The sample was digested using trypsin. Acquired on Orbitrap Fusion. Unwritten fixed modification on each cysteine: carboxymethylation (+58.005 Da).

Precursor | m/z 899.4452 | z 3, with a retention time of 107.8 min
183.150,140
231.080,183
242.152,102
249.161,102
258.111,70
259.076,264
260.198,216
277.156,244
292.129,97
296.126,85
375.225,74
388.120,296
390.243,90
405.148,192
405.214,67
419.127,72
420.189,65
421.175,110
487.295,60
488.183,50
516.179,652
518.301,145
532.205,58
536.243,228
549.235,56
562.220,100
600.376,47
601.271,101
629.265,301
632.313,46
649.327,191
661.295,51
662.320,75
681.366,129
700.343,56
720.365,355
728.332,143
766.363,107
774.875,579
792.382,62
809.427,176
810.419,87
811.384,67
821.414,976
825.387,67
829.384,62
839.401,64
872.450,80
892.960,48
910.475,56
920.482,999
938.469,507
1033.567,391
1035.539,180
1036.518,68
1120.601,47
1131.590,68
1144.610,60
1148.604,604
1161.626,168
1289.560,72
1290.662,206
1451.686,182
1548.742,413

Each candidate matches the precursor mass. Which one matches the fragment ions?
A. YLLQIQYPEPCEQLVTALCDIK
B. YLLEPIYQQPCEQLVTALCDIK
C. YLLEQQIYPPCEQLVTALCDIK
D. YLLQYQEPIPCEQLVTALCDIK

Candidate D. The matched b and y ions number 18 for A, 16 for B, 16 for C and 20 for D.

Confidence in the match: firm
Ions assigned:
- 260.20: y2
- 375.23: y3
- 536.24: y4
- 649.33: y5
- 720.37: y6
- 821.41: y7
- 920.48: y8
- 1033.57: y9
- 1161.63: y10
- 1290.66: y11
- 1451.69: y12
- 1548.74: y13
- 774.88: y13^2
- 277.16: b2
- 390.24: b3
- 518.30: b4
- 681.37: b5
- 809.43: b6
- 938.47: b7
- 1148.60: b9
- 1144.61: y10-NH3
- 766.36: y13-NH3^2
- 1131.59: b9-NH3
- 249.16: a2
- 910.48: a7
- 231.08: int PC-CO
- 242.15: int LQ
- 258.11: int QE
- 259.08: int PC
- 292.13: int QY
- 388.12: int PCE
- 405.21: int LQY
- 419.13: int CEQ
- 420.19: int QYQ
- 421.18: int YQE
- 516.18: int PCEQ
- 549.24: int QYQE
- 629.27: int PCEQL
- 728.33: int PCEQLV